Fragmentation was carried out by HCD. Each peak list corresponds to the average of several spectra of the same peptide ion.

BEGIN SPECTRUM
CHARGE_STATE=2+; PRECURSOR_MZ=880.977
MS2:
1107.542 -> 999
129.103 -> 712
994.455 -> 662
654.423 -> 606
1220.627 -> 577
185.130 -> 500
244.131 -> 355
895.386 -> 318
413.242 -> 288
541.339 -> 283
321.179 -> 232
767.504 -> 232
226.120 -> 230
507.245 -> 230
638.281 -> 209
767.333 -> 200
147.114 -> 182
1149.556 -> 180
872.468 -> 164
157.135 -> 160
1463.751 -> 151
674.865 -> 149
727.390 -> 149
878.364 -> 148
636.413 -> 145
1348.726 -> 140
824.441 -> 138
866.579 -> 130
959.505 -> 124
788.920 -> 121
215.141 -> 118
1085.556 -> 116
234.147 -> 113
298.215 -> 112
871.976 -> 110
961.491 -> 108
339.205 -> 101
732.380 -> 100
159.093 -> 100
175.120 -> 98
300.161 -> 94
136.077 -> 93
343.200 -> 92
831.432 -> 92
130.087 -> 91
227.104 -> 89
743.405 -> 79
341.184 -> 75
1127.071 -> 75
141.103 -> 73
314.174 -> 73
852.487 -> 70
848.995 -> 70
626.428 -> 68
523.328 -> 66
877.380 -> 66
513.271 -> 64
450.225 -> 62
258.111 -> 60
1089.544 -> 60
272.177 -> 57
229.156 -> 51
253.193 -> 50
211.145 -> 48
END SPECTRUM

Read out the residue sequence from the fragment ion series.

For precursor m/z 880.977 and charge 2+: neutral mass 1759.939 Da.

y series, C-terminal end first, starting from the mass of water plus a proton (19.018):
y1 147.114: +128.096 = K
y2 234.147: +87.033 = S
y3 321.179: +87.032 = S
y4 450.225: +129.046 = E
y5 507.245: +57.020 = G
y6 638.281: +131.036 = M
y7 767.333: +129.052 = E
y8 895.386: +128.053 = Q
y9 994.455: +99.069 = V
y10 1107.542: +113.087 = L/I
y11 1220.627: +113.085 = L/I
y12 1348.726: +128.099 = K
y13 1463.751: +115.025 = D
Interval from the last y ion to the full peptide (MH+): 297.20 = a gap (residues unknown)

b series, read from the N-terminus, beginning at a proton (1.007):
b2 185.130: +184.123 = a gap (could be A + L/I, in either order)
b3 298.215: +113.085 = L/I
b4 413.242: +115.027 = D
b5 541.339: +128.097 = K
b6 654.423: +113.084 = L/I
b7 767.504: +113.081 = L/I
b8 866.579: +99.075 = V

Result: [184.123 Da]LDKLLVQEMGESSK, incomplete where a mass is shown. Read L as L or I.

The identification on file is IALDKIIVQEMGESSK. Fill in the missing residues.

IA weighs 184.121, for the gap of 184.123.
Whole peptide: calculated 1759.939 Da, measured 1759.939.

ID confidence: secure, 99%
Peaks accounted for: 147.11 y1, 234.15 y2, 321.18 y3, 450.23 y4, 507.25 y5, 638.28 y6, 767.33 y7, 895.39 y8, 994.46 y9, 1107.54 y10, 1220.63 y11, 1348.73 y12, 674.87 y12^2+, 1463.75 y13, 732.38 y13^2+, 788.92 y14^2+, 824.44 y15^2+, 185.13 b2, 298.22 b3, 413.24 b4, 541.34 b5, 654.42 b6, 767.50 b7, 866.58 b8, 129.10 y1-H2O, 130.09 y1-NH3, 877.38 y8-H2O, 878.36 y8-NH3, 523.33 b5-H2O, 636.41 b6-H2O, 157.14 a2, 626.43 a6, 871.98 precursor-H2O^2+, 872.47 precursor-NH3^2+, 244.13 int(DK), 258.11 int(QE), 300.16 int(ALD)